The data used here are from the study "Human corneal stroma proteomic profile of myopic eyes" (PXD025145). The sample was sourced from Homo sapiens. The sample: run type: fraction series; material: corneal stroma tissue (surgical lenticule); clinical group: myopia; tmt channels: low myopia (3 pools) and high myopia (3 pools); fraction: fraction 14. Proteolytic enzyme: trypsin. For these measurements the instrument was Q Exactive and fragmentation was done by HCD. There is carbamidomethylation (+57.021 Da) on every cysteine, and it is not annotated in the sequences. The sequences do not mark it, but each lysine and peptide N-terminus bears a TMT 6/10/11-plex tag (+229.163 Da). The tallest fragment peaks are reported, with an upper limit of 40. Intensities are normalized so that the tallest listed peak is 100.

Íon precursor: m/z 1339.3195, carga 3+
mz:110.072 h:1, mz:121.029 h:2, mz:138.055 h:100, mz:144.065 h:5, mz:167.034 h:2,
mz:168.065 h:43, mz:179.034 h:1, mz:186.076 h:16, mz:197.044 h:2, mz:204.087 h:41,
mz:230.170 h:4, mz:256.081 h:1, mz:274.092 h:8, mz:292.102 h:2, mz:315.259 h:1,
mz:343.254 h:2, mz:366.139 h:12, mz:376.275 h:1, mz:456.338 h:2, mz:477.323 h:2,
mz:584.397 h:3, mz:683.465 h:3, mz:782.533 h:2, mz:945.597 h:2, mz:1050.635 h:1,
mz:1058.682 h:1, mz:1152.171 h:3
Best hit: LLQVVYLHSNN[Glycan:HexNAc4Hex5NeuAc1]ITK at M+2, 0.90
PTMs: an N-glycan of composition HexNAc4Hex5NeuAc1 on N11
Elemental formula: C164[13C]8H283N27[15N]2O78
Calculated monoisotopic mass: 4012.9279 Da
Matched intensity: 97%
Observed mass: 4014.937 Da (M+2 peak)
Order not fixed by the main ion series: H8-I12
Annotation: y1 (376.275); y2 (477.323); b1 (343.254); b2 (456.338); b3 (584.397); b4 (683.465); b5 (782.533); b6 (945.597); b7 (1058.682); a1 (315.259); oxonium HexNAc fragment (138.055); oxonium HexNAc fragment (144.065); oxonium HexNAc-2H2O (168.065); oxonium HexNAc-H2O (186.076); oxonium HexNAc (204.087); oxonium NeuAc-H2O (274.092); oxonium NeuAc (292.102); oxonium HexHexNAc (366.139); Y0^2+ (1050.635); Y1^2+ (1152.171); immonium H (110.072); whole tag (230.170)